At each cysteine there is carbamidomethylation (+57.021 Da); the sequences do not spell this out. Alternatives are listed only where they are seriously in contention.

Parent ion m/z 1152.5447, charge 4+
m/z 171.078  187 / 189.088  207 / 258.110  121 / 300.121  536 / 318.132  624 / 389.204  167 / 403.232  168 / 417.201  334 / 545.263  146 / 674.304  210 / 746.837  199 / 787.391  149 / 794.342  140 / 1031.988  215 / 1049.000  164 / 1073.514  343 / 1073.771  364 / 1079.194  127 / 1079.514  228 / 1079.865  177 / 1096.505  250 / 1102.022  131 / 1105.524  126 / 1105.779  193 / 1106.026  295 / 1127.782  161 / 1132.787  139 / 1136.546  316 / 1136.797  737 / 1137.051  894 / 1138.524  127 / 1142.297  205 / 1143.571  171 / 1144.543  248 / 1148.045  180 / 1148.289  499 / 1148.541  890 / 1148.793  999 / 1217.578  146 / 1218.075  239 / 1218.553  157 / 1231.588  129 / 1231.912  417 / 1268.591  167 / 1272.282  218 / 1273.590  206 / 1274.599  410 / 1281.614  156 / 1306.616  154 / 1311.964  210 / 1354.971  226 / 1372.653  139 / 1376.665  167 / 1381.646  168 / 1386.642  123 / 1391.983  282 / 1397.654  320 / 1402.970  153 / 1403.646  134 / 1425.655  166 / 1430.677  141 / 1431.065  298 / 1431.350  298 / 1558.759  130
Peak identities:
p-NH3++++ 2nd isotope 1148.793
p-CH4SO++++ 2nd isotope 1137.051
p-NH3++++ isotope 1148.541
p-CH4SO++++ isotope 1136.797
b3 318.132
b3-H2O 300.121
p-NH3++++ 1148.289
y31+++ isotope 1231.912
b4 417.201
y35+++ 1397.654
p-CH4SO++++ 1136.546
y18++ 1096.505
y19-NH3++ 1144.543
y20++ isotope 1218.075
y34+++ 1354.971
y17++ 1031.988
y33+++ 1311.964
b6 674.304
b2 189.088
y12++ 746.837
b2-H2O 171.078
p-H2O++++ 1148.045
y23++ 1381.646
y3 403.232
a4 389.204
y21++ 1281.614
b7 787.391
y20++ 1217.578
b5 545.263
y36+++ 1430.677
y6 794.342
b24++ 1372.653
y11-H2O 1403.646
y31+++ 1231.588
y27+++ 1079.194
b29+++ 1105.524
Best match: TSEVQELQNDLDRETSSLQELEAQKQDAQDRLDEM[Oxidation]DQQK (confidence 90%)
Mods: oxidation on M35 | Molecular formula: C185H304N56O79S | Calculated mass: 4606.1213 Da | Explained intensity: 66% | Measured neutral mass: 4606.150 Da | Order not fixed by the main ion series: T1-S2, N9-D12, R13-S16, S17-L18, E20-L21, A23-Q24, K25-D27, A28-Q29, D30-D33, E34-D36, Q37-K39

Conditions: The sample material stems from Homo sapiens. The digest was prepared with trypsin. Fragmentation by HCD.